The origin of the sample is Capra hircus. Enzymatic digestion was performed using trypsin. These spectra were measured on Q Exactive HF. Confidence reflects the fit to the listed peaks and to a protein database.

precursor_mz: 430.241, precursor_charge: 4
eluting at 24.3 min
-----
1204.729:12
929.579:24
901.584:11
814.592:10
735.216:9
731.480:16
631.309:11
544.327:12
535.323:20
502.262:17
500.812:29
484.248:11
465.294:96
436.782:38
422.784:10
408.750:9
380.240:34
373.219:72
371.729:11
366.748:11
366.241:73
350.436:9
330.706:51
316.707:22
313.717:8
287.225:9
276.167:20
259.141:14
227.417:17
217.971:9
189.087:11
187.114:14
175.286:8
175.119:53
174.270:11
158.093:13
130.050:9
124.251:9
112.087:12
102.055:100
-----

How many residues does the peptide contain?
13 residues long.

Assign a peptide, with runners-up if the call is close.
(itraq8)-RAQVLGASEEPTR 99%

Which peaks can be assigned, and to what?
imm E 102.055 | imm R-NH3 112.087 | y1-NH3+ 158.093 | y1+ 175.119 | y3++ 187.114 | y2-NH3+ 259.141 | y2+ 276.167 | b3++ 330.706 | b4-NH3++ 371.729 | y3+ 373.219 | b4++ 380.240 | b5++ 436.782 | b6++ 465.294 | y4-H2O+ 484.248 | b7++ 500.812 | y4+ 502.262 | b8-H2O++ 535.323 | b8++ 544.327 | y5+ 631.309 | a6+ 901.584 | b6+ 929.579

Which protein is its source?
Basement membrane-specific heparan sulfate proteoglycan core protein (A0A8C2SDJ3), residues 939 to 951; number of other genes with the same peptide: 1.